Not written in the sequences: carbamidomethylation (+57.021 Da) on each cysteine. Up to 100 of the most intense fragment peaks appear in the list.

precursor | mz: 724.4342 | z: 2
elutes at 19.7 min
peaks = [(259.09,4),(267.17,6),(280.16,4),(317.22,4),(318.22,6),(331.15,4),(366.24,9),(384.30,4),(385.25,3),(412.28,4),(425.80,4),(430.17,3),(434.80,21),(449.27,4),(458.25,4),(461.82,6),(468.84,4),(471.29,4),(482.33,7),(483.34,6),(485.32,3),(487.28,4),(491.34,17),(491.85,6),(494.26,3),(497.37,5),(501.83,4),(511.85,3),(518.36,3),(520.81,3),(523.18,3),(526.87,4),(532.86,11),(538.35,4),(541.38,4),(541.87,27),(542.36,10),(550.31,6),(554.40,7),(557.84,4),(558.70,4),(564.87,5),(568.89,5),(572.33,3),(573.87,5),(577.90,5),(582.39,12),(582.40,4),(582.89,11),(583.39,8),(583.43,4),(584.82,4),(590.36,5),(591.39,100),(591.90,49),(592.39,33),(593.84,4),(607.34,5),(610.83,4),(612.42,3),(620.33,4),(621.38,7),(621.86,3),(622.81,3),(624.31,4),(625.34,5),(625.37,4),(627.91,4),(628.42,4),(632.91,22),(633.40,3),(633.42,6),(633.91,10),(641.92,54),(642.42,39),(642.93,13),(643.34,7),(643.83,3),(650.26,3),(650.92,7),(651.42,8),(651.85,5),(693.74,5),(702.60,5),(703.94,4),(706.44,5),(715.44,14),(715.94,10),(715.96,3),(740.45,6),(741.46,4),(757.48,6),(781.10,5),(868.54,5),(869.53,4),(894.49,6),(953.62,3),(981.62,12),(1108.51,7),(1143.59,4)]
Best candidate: VRKVAGEKITVTF - confident, 98%
Mods: none | Molecular formula: C66H114N18O18 | Error: -1.4 ppm | Share of listed intensity explained: 36% | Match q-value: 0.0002 | From protein: Complement component 1 Q subcomponent-binding protein, mitochondrial (C1QBP, Q07021) | Location: 121-133 | Protein's organism: Homo sapiens | Observed mass: 1446.854 Da
Labelled peaks: 591.39 b(11) 2+, 641.92 b(12) 2+, 541.87 b(10) 2+, 434.80 b(8) 2+, 491.34 b(9) 2+, 715.44 precursor-H2O 2+, 981.62 b(9), 532.86 y(10) 2+ or b(10)-H2O 2+, 366.24 y(3) or b(3)-H2O, 554.40 b(5), 740.45 b(7), 267.17 y(2), 894.49 y(8), 868.54 b(8), 384.30 b(3), 449.27 y(4)-H2O

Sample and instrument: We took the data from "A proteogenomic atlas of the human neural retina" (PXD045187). The biological source of the sample is Homo sapiens. The enzyme used for digestion was chymotrypsin. Spectra from timsTOF Pro 2. Fragments were measured at unit resolution, so match them within 0.5 m/z.